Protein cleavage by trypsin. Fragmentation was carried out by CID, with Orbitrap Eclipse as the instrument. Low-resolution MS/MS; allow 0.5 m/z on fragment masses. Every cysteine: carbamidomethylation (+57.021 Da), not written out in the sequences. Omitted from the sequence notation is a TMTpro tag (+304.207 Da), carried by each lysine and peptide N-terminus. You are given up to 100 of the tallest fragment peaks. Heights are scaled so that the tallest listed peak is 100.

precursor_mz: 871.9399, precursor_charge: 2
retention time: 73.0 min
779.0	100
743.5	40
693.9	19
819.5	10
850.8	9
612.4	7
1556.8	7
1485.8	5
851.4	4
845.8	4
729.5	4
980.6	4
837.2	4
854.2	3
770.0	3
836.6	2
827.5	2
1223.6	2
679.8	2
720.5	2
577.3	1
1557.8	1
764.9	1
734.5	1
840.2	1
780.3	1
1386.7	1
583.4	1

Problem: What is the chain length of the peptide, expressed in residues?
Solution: The peptide is 13 residues long.

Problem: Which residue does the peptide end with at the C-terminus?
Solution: A (alanine).

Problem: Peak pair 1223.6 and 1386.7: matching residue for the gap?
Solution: Difference 163.1, in line with tyrosine (Y) (residue mass 163.1).

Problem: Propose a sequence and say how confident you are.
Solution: YDHFIGGEYVAPA
Confidence: secure, 99%

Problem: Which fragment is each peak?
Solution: 583.4 = b2, 612.4 = b8++, 693.9 = b9++, 720.5 = b3, 743.5 = b10++, 770.0 = b11-H2O++, 779.0 = b11++, 827.5 = b12++, 980.6 = b5, 1223.6 = b8, 1386.7 = b9, 1485.8 = b10, 1556.8 = b11, 1557.8 = b11 isotope

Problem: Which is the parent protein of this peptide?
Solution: Aldehyde dehydrogenase (KY5_0560, A0A291Q245), residues 20 to 32.